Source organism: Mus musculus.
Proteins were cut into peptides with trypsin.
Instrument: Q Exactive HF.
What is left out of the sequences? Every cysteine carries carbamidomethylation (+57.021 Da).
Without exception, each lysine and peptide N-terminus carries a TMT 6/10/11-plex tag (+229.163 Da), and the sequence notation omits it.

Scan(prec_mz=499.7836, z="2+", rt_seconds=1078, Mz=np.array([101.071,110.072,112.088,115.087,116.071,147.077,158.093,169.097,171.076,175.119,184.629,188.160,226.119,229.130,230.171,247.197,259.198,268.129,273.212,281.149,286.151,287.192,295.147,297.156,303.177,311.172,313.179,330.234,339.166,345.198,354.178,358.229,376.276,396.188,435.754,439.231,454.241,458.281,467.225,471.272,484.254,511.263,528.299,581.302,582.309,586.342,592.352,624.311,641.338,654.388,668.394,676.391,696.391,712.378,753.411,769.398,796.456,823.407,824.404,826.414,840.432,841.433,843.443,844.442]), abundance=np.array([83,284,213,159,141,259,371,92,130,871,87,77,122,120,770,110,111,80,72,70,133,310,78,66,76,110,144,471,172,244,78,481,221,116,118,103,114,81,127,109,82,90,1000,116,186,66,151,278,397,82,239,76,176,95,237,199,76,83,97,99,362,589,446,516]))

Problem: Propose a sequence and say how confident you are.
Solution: GPSGPAGAR
Confidence in the match: near certain
Not ruled out: nothing close

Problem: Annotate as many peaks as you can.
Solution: 112.088 = immonium R-NH3; 158.093 = y1-NH3; 175.119 = y1; 226.119 = int GPA; 229.130 = y2-NH3; 230.171 = tag ion; 259.198 = a1; 286.151 = y3-NH3; 287.192 = b1; 297.156 = int PAGA; 303.177 = y3; 339.166 = int PSGP; 454.241 = y5-NH3; 467.225 = int PSGPAG; 511.263 = y6-NH3; 528.299 = b4; 668.394 = a6; 696.391 = b6; 712.378 = y8; 753.411 = b7

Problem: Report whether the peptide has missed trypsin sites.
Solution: None present.

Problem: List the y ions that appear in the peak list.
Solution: y1, y3 and y8.

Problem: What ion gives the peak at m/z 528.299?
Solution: The signal at m/z 528.299 corresponds to b4, namely the first 4 residues (GPSG), charge 1+.